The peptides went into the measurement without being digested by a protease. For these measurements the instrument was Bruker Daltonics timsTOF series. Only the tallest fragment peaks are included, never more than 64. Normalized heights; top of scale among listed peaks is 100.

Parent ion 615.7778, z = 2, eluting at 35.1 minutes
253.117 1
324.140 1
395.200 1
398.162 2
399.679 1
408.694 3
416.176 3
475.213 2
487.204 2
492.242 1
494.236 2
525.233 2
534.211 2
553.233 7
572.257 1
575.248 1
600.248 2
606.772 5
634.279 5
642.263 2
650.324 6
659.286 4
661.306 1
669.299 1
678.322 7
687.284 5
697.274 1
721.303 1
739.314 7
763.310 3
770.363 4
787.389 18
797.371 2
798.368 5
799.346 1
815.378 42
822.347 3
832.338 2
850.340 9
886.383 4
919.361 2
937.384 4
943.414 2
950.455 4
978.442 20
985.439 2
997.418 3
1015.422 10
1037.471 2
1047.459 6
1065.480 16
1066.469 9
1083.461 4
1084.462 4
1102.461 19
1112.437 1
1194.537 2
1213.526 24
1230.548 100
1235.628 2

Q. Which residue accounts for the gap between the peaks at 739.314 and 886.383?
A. The gap amounts to 147.069; the matching residue is phenylalanine (F) at residue mass 147.068.

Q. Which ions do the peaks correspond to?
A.
253.117 y2
416.176 y3
553.233 y4
739.314 y5
886.383 y6
1015.422 y7
1102.461 y8
492.242 b4
678.322 b5
815.378 b6
978.442 b7
1065.480 b8
398.162 y3-H2O
721.303 y5-H2O
997.418 y7-H2O
475.213 b4-NH3
797.371 b6-H2O
399.679 b6-NH3++
1047.459 b8-H2O
650.324 a5
787.389 a6
950.455 a7
1037.471 a8
606.772 precursor-H2O++
1230.548 precursor
324.140 internal WH
487.204 internal WHY
600.248 internal EFWH
634.279 internal FWHY
1066.469 b8 isotope

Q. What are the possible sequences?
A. KSEFWHYSF
Confidence in the match: 0.99
Could also be: -

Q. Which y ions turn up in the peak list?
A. y2, y3, y4, y5, y6, y7 and y8.